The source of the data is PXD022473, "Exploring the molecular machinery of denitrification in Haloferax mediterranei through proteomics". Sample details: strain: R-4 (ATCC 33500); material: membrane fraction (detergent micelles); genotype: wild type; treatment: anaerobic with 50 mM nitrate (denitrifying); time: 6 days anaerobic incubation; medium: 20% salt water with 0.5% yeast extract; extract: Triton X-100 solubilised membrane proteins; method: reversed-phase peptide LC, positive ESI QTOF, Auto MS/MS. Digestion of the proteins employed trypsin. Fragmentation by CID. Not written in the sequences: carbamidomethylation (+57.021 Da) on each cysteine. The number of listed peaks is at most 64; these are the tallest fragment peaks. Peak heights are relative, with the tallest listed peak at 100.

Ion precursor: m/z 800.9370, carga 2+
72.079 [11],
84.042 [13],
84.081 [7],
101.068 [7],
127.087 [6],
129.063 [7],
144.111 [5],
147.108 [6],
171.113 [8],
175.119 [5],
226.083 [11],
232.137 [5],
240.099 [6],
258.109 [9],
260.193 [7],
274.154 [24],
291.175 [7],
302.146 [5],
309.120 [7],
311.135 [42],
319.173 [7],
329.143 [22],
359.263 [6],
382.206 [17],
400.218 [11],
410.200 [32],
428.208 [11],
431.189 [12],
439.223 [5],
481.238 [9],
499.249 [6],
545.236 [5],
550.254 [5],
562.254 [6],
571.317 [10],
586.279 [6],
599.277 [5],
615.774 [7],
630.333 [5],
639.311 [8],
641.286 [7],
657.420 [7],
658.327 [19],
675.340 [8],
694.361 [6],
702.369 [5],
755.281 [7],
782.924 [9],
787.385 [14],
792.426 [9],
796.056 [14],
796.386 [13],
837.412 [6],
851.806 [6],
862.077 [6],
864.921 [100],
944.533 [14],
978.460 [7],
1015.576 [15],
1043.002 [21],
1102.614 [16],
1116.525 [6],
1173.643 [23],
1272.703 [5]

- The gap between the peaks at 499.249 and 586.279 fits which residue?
  Taking the difference yields 87.030, in agreement with serine (S), residue mass 87.032.

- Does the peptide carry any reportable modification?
  No, nothing to report.

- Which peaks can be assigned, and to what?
  260.19: y2 | 359.26: y3 | 657.42: y6 | 944.53: y9 | 1015.58: y10 | 1102.61: y11 | 1173.64: y12 | 1272.70: y13 | 258.11: b2 | 329.14: b3 | 428.21: b4 | 499.25: b5 | 586.28: b6 | 240.10: b2-H2O | 311.14: b3-H2O | 410.20: b4-H2O | 481.24: b5-H2O | 639.31: b7-H2O | 400.22: a4 | 792.43: prec-NH3 2+ | 72.08: imm(V) | 84.04: imm(E-H2O) | 84.08: imm(K-NH3)

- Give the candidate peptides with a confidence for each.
  EQAVASASEAANLVLK
Assignment confidence: 99%

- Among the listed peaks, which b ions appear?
  b2, b3, b4, b5 and b6.

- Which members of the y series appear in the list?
  y2, y3, y6, y9, y10, y11, y12 and y13.

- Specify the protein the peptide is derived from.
  Thermosome, beta subunit (thsB, I3R1P8), residues 503 to 518 (not unique: other genes encoding it, 1).

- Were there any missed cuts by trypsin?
  Missed cleavages: none.